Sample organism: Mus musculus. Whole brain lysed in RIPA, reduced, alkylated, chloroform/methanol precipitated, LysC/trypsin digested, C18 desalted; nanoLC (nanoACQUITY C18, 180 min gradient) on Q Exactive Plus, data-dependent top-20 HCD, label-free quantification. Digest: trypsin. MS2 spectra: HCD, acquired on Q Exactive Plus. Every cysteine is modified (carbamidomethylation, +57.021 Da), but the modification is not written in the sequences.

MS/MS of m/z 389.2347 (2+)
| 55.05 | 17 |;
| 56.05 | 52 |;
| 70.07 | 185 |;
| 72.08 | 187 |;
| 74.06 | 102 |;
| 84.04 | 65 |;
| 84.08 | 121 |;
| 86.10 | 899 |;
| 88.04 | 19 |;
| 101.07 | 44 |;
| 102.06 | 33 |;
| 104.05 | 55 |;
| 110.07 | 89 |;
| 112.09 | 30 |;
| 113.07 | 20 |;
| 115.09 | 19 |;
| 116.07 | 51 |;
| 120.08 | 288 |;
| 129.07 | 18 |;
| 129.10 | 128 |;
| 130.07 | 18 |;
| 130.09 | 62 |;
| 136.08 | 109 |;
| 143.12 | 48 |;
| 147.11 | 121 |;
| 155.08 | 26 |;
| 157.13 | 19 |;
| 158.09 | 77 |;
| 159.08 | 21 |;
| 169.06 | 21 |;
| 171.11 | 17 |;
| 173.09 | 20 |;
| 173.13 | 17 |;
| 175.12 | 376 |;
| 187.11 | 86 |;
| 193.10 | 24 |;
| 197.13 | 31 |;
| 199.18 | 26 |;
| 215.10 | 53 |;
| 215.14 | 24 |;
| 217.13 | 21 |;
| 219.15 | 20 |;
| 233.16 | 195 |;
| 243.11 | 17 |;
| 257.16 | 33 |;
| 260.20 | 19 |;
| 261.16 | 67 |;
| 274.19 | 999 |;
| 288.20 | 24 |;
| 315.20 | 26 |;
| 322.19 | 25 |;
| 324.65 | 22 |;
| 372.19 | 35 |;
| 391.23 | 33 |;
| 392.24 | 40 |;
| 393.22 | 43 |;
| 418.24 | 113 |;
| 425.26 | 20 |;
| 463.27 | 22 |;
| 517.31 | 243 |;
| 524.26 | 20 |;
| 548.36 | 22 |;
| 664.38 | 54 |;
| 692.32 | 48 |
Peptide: LFVSGVR
How sure: fairly confident, 90%
Chemical formula: C36H60N10O9
Theoretical neutral mass: 776.4545 Da
Share of listed intensity explained: 63%
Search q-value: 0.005
Protein match: Arf-GAP with coiled-coil, ANK repeat and PH domain-containing protein (Acap3, Q6NXL5)
Organism: Mus musculus
Fragment matches:
  72.08 Imm-V
  86.10 Imm-L/I
  112.09 Imm-R-NH3
  120.08 Imm-F
  158.09 y1-NH3
  175.12 y1
  187.11 internal VS
  233.16 a2
  257.16 y2-NH3
  261.16 b2
  274.19 y2
  418.24 y4
  517.31 y5
  664.38 y6